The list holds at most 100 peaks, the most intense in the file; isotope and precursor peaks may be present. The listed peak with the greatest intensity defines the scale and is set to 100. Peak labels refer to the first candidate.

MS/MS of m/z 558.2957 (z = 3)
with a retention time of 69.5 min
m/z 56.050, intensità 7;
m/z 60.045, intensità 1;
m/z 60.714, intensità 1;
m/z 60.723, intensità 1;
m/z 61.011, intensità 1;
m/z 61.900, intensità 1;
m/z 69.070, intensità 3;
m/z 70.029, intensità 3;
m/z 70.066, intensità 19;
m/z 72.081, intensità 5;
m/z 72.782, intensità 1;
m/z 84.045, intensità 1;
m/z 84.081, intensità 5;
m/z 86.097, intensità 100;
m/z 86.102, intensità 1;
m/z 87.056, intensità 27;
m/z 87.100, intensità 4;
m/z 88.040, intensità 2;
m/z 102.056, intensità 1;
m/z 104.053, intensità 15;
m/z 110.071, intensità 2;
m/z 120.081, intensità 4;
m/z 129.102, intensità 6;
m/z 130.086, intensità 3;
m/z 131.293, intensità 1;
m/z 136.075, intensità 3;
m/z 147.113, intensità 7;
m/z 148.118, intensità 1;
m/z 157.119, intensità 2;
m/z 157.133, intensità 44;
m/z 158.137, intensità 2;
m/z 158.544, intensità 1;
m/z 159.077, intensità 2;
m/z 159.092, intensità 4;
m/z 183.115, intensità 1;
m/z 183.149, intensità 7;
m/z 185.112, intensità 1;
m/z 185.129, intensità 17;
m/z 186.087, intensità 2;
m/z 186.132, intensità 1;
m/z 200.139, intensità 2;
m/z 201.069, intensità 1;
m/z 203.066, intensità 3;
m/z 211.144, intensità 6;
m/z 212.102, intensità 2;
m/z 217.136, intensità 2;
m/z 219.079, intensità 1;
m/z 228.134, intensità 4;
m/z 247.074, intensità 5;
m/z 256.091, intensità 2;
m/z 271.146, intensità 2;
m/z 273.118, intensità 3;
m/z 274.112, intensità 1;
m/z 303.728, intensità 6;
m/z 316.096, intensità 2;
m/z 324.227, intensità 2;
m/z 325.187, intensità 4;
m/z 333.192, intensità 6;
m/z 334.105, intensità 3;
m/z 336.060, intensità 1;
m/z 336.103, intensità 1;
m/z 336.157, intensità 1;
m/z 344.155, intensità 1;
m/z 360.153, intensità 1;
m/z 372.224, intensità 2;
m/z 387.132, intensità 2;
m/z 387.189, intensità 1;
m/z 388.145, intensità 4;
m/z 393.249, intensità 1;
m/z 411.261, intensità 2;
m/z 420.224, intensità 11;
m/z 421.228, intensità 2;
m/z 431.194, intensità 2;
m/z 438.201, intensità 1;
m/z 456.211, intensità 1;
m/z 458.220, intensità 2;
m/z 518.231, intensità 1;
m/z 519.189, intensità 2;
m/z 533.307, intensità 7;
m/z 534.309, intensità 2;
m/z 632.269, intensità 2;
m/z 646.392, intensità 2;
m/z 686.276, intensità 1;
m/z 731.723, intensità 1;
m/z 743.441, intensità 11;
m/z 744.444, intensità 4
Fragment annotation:
147.113	y1
333.192	y2
420.224	y3
533.307	y4
646.392	y5
743.441	y6
372.224	y6²⁺
185.129	b2
431.194	b4
518.231	b5
129.102	y1-H2O
130.086	y1-NH3
686.276	b7-NH3
157.133	a2
159.077	internal SA
183.149	internal PL-CO
186.087	internal AN
200.139	internal NI-CO
203.066	internal DS
211.144	internal PL
212.102	internal NP
219.079	internal MD-CO
228.134	internal NI
247.074	internal MD
273.118	internal SAN
316.096	internal MDS-H2O
324.227	internal PLL
325.187	internal INP
334.105	internal MDS
388.145	internal DSAN
411.261	internal PLLS
60.045	imm. S
70.066	imm. P
84.081	imm. K-NH3
86.097	imm. L/I
87.056	imm. N
88.040	imm. D
104.053	imm. M
159.092	imm. W
87.100	imm. L/I isotope
148.118	y1 isotope
158.137	a2 isotope
186.132	b2 isotope
421.228	y3 isotope
534.309	y4 isotope
744.444	y6 isotope
Top hit: ALMDSANINPLLSWK, 0.99
PTMs: none; Monoisotopic mass: 1671.8654 Da; Error: -0.1 ppm; Cleavages seen: 9 of 14; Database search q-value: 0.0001; Measured neutral mass: 1671.865 Da

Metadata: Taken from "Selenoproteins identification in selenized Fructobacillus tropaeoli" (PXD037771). The analysed material came from Fructobacillus tropaeoli. Cell-free extract separated by SEC (Superdex 200) with ICP-MS detection of Se; main peak collected, reduced (DTT), alkylated (iodoacetamide), trypsin digested on filter; nanoLC C18 90 min gradient, Q Exactive HF MS/MS. Conditions of this sample: strain: CRL 2034; material: cell-free extract; medium: MRSf; time: 24 h growth; extract: size-exclusion chromatography selenium peak fraction, trypsin digest. Digestion of the proteins employed trypsin. Acquisition: HCD on Q Exactive HF.